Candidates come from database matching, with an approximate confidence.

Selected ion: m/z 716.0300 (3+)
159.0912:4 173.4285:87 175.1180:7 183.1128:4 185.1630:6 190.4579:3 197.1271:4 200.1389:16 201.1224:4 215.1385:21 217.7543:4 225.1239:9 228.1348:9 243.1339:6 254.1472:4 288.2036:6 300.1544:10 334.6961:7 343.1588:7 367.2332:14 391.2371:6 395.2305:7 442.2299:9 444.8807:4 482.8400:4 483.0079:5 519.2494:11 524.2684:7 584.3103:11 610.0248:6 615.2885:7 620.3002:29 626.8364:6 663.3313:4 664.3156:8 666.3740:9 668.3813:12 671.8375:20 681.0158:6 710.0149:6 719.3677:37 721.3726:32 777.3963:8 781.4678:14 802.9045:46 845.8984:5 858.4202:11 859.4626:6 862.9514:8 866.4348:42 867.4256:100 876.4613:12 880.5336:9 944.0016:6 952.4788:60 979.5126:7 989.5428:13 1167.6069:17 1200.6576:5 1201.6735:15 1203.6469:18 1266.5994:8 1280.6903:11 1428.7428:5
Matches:
1. ELGIEYVINSREENPVER (confidence 0.90)
Modified residues: none
Chemical formula: C92H148N26O33
Theoretical neutral mass: 2145.0702 Da
Mass error: -1.0 ppm
Cleavages seen: 7 of 17
Protein match: Alcohol dehydrogenase catalytic domain-containing protein (ABID13_003994, A0A3E2VK26)
Protein positions: 203-220
Measured neutral mass: 2145.068 Da
Annotation: 175.12 is y1 | 215.14 is a2 | 225.12 is b2-H2O | 243.13 is b2 | 300.15 is b3 | 395.23 is b4-H2O | 524.27 is b5-H2O | 663.33 is y11-NH3++ | 671.84 is y11++ | 721.37 is y12++ | 802.90 is y13++ | 858.42 is y14-H2O++ | 867.43 is y14++ | 952.48 is y16++
Probably mixed in: LGNRVQLVGDDLFVTNTER [z=3] - 519.25 is y4 | 620.30 is y5 | 668.38 is b6 | 719.37 is y6 | 781.47 is b7 | 866.43 is y7 | 880.53 is b8 | 1167.61 is b11 | 1266.60 is y11 | 1280.69 is b12

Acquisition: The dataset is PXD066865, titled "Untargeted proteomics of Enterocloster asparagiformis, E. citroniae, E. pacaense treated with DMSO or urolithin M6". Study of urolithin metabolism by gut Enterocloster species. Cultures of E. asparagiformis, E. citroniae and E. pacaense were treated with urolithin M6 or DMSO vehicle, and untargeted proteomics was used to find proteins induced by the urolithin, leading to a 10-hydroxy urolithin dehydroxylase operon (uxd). Proteins were subjected to digestion with trypsin. Spectra were acquired on Orbitrap Fusion.